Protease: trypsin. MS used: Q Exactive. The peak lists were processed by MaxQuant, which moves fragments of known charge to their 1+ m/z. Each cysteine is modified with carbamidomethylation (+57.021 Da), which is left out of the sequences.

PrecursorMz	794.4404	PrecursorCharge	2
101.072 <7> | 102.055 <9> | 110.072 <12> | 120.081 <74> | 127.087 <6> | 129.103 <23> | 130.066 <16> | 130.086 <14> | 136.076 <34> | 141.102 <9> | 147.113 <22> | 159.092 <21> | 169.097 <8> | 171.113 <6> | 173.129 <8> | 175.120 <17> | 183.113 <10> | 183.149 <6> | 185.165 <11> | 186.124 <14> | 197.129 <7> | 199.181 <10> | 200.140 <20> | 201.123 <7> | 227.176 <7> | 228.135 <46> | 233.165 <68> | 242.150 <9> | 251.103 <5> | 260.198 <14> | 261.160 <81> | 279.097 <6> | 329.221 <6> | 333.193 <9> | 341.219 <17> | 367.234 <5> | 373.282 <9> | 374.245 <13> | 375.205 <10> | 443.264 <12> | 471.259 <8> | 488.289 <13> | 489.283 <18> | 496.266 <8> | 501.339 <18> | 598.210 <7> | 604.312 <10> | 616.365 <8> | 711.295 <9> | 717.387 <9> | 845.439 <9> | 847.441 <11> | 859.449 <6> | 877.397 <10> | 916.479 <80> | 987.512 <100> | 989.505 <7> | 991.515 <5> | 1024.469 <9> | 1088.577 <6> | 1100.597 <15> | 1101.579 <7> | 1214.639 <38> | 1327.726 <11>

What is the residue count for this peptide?
15 residues long.

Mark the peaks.
mz,ion
147.11,y1 +K
260.20,y2 +L
373.28,y3 +I
501.34,y5 +GA
616.37,y6 +D
859.45,y8 +NE
916.48,y9 +G
987.51,y10 +A
1100.60,y11 +I
1214.64,y12 +N
1327.73,y13 +L
261.16,b2 +FL
374.25,b3 +L
488.29,b4 +N
129.10,y1-H2O
130.09,y1-NH3
471.26,b4-NH3
233.17,a2
199.18,int LL-CO
200.14,int LN-CO
227.18,int LL
228.14,int LN
242.15,int IAG
341.22,int LLN
102.06,immonium E
120.08,immonium F

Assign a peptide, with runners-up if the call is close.
FLLNIAGNEDGAILK [secure, 99%]